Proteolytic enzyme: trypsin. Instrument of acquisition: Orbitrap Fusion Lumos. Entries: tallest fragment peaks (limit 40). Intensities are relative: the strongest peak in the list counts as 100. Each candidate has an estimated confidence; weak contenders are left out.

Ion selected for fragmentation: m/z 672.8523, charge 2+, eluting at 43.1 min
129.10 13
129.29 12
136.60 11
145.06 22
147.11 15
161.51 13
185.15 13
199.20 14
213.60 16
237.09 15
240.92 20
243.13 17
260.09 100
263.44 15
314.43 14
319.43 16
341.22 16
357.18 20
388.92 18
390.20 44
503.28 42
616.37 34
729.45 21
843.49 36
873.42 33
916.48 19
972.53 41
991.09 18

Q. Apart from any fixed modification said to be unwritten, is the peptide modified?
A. None to report.

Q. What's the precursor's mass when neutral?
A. 1343.690 Da; that is (m/z − 1.00728) times 2.

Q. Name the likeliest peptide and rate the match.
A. SGDLENLLLNEK
Estimated confidence: 0.99
Next best: n/a

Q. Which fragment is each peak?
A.
b3+	260.09
y3+	390.20
y4+	503.28
y8+	972.53
y7+	843.49
y5+	616.37
b2+	145.06
y6+	729.45
internal LEN	357.18
internal LE	243.13
internal NLL	341.22
y1+	147.11
y1-H2O+	129.10

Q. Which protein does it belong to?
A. Octanoyltransferase (lipB, A5FIL6), residues 63 to 74.

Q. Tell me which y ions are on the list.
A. y1, y3, y4, y5, y6, y7 and y8.

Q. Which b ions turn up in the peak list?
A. b2 and b3.

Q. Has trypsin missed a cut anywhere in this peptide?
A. No missed cleavages.